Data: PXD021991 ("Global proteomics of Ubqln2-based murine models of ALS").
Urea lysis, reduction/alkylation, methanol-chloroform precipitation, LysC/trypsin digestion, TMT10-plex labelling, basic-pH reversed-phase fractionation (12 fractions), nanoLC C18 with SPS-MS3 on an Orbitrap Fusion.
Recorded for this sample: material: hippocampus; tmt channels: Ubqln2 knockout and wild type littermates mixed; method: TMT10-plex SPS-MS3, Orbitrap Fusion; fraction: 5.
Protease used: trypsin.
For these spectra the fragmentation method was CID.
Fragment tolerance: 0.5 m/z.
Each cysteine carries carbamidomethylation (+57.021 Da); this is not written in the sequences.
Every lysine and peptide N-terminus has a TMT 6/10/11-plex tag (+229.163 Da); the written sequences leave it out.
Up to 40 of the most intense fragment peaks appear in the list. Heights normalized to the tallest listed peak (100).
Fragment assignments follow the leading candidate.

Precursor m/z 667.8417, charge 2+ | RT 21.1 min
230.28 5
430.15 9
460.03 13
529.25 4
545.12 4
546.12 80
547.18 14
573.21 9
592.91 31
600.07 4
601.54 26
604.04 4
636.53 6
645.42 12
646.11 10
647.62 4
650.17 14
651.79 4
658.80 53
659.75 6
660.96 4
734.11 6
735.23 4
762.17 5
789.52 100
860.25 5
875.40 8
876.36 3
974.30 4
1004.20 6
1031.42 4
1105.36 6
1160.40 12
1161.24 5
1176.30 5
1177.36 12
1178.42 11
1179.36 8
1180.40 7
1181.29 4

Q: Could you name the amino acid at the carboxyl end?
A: The residue is arginine (R).

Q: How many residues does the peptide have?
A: It has 10 residues.

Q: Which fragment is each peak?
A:
- y5, 546.12
- y7 +TD, 762.17
- y8 +L, 875.40
- y9 +E, 1004.20
- b2 +TE, 460.03
- b3 +L, 573.21
- b5 +TD, 789.52
- b6 +A, 860.25
- b7 +N, 974.30
- b8 +G, 1031.42
- b9 +E, 1160.40
- y5-NH3, 529.25
- a3, 545.12
- a4, 646.11
- precursor-H2O 2+, 658.80
- y5 iso1, 547.18
- y8 iso1, 876.36
- b9 iso1, 1161.24

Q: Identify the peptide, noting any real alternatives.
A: {"TELTDANGER": 0.99}